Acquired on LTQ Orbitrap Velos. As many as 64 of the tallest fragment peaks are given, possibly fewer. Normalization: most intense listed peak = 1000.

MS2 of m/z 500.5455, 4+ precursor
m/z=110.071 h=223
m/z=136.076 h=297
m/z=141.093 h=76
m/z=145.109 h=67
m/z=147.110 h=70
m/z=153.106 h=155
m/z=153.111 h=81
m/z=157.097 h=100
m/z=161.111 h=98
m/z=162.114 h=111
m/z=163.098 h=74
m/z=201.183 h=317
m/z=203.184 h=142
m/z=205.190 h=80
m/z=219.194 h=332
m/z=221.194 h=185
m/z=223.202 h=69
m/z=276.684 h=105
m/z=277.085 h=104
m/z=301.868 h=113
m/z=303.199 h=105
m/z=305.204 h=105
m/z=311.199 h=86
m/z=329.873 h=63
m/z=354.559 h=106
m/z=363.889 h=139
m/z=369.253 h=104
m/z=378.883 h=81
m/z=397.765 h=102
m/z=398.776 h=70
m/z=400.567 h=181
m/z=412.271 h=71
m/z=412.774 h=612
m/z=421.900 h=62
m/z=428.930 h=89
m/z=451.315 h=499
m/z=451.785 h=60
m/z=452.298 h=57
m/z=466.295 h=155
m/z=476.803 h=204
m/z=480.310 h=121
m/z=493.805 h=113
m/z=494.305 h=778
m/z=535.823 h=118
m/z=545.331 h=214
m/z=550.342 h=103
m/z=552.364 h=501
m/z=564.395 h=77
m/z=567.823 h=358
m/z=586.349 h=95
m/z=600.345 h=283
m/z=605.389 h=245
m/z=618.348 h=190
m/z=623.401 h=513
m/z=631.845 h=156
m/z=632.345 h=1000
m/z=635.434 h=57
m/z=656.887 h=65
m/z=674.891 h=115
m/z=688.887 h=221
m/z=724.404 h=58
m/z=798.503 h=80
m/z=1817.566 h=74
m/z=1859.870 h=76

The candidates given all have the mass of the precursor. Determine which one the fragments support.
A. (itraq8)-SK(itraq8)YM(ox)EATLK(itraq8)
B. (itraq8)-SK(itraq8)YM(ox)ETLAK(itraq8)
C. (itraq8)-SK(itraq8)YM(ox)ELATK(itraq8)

Candidate C.

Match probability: 99%
Interpreted peaks: Imm-Y 136.076; y2(2+) 276.684; int. M(ox)E 277.085; y3-H2O(2+) 303.199; b2(2+) 412.774; y1 451.315; b3(2+) 494.305; y2 552.364; b4(2+) 567.823; y3-H2O 605.389; y3 623.401; b5(2+) 632.345; b6(2+) 688.887; b7(2+) 724.404